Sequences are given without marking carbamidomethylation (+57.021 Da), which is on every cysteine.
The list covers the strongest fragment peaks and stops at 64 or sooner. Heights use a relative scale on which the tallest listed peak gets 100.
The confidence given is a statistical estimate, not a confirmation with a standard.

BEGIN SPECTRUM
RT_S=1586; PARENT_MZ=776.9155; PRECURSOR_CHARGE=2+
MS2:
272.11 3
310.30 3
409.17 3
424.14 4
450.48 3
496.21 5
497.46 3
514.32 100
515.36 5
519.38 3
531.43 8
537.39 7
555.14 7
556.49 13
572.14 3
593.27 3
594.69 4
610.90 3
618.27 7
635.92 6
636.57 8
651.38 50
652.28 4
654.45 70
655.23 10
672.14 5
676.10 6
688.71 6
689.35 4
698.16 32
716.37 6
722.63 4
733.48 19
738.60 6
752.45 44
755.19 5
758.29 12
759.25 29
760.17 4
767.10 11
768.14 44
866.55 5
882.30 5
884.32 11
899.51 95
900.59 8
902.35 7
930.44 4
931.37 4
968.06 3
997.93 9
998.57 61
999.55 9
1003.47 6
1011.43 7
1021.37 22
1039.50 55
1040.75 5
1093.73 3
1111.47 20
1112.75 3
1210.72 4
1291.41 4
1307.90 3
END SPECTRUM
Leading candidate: GTSPVIVFTHPQNR
Conf.: 0.99
Could also be: none in contention
PTMs: none
Calculated mass: 1551.8158 Da
Matched intensity: 69%
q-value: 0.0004
From protein: R-phenyllactate dehydratase beta subunit (fldC, A0A136WEH2)
Protein positions: 115-128
Organism: Anaerotignum neopropionicum
Precursor neutral mass: 1551.816 Da
Stretches of unproven order: G1-T2, P11-R14
Ion assignments:
| m/z | ion |
|---|---|
| 514.32 | y4 |
| 899.51 | y7 |
| 654.45 | b7 |
| 998.57 | y8 |
| 1039.50 | b10 |
| 651.38 | y5 |
| 752.45 | y6 |
| 768.14 | prec-18^2 |
| 698.16 | y12^2 |
| 1111.47 | y9 |
| 556.49 | y9^2 |
| 999.55 | y8 iso1 |
| 900.59 | y7 iso1 |
| 537.39 | b6-18 |
| 496.21 | y4-18 |
| 515.36 | y4 iso1 |
| 652.28 | y5 iso1 |
| 1210.72 | y10 |
| 1307.90 | y11 |
| 1093.73 | y9-18 |
| 272.11 | y2-17 |

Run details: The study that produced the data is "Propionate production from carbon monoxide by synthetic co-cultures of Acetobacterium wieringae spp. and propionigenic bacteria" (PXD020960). Organisms in this study: Acetobacterium wieringae and Anaerotignum neopropionicum DSM 3847. Enzyme: trypsin. The instrument was LTQ Orbitrap, and the fragmentation method was CID. Expect fragment mass errors of up to 0.5 m/z.